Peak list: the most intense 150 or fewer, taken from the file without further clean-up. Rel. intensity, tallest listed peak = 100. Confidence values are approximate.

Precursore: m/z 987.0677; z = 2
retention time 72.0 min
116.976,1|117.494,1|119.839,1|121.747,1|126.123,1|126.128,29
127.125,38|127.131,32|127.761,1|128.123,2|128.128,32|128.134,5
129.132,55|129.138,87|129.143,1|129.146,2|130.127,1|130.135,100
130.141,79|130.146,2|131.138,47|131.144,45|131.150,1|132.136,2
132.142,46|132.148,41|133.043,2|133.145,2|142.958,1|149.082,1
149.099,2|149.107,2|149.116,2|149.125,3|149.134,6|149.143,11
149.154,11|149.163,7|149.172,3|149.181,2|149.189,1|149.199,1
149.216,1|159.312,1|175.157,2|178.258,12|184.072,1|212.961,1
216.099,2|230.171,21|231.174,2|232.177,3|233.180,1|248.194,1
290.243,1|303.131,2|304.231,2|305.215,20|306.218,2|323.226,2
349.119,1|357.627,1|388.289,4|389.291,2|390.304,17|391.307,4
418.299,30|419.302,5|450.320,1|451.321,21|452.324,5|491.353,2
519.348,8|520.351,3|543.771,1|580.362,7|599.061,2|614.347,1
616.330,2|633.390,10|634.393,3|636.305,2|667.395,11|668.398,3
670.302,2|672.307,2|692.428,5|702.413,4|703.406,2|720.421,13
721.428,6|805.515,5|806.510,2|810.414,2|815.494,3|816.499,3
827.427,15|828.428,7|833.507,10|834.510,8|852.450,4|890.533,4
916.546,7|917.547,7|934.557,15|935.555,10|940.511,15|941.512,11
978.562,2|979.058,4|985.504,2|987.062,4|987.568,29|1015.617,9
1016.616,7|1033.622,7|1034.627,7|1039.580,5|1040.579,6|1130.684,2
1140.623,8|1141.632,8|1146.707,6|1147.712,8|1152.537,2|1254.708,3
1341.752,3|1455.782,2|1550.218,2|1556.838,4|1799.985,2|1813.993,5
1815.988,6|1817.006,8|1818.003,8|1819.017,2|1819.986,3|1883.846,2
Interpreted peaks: 451.321 y1 +K[+304.2071] | 580.362 y2 +E | 667.395 y3 +S | 827.427 y4 +C[+57.0215] | 940.511 y5 +L | 1039.580 y6 +V | 1140.623 y7 +T | 418.299 b1 +[+304.2071]-I | 519.348 b2 +T | 633.390 b3 +N | 720.421 b4 +S | 833.507 b5 +L | 934.557 b6 +T | 1033.622 b7 +V | 1146.707 b8 +L | 702.413 b4-H2O | 815.494 b5-H2O | 916.546 b6-H2O | 1015.617 b7-H2O | 390.304 a1 | 491.353 a2 | 692.428 a4 | 805.515 a5 | 978.562 precursor-NH3 2+ | 987.062 precursor 2+ | 216.099 int TN | 303.131 int TNS | 133.043 immonium C(cam) | 305.215 intact tag | 126.123 reporter ion | 126.128 reporter ion | 127.125 reporter ion | 127.131 reporter ion | 128.123 reporter ion | 128.128 reporter ion | 128.134 reporter ion | 129.132 reporter ion | 129.138 reporter ion | 129.143 reporter ion | 129.146 reporter ion | 130.135 reporter ion | 130.141 reporter ion | 130.146 reporter ion | 131.138 reporter ion | 131.144 reporter ion | 131.150 reporter ion | 132.136 reporter ion | 132.142 reporter ion | 132.148 reporter ion | 133.145 reporter ion | 306.218 intact tag M+1 | 391.307 a1 M+1 | 419.302 b1 M+1 | 452.324 y1 M+1 | 520.351 b2 M+1 | 634.393 b3 M+1 | 668.398 y3 M+1 | 721.428 b4 M+1 | 828.428 y4 M+1 | 834.510 b5 M+1 | 917.547 b6-H2O M+1 | 935.555 b6 M+1 | 941.512 y5 M+1 | 979.058 precursor-NH3 2+ M+1 | 1016.616 b7-H2O M+1 | 1034.627 b7 M+1 | 1040.579 y6 M+1 | 1141.632 y7 M+1 | 1147.712 b8 M+1
Possible peptides:
* [+304.2071]-ITNSLTVLC[+57.0215]SEK[+304.2071] (0.99)
Molecular formula: C73[13C]14H151N17[15N]4O27S
Precursor error: +2.5 ppm
Bonds covered: 11 of 11
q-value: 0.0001
Precursor neutral mass: 1972.121 Da
Residues the ladder does not order: none

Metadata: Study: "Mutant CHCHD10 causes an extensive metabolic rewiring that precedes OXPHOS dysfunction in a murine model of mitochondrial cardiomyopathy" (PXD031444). This one is from Mus musculus. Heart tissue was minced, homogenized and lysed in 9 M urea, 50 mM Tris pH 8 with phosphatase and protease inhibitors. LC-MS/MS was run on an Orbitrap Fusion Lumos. Recorded for this sample: material: heart. Enzyme used for proteolysis: trypsin. These are HCD spectra acquired on Orbitrap Fusion Lumos.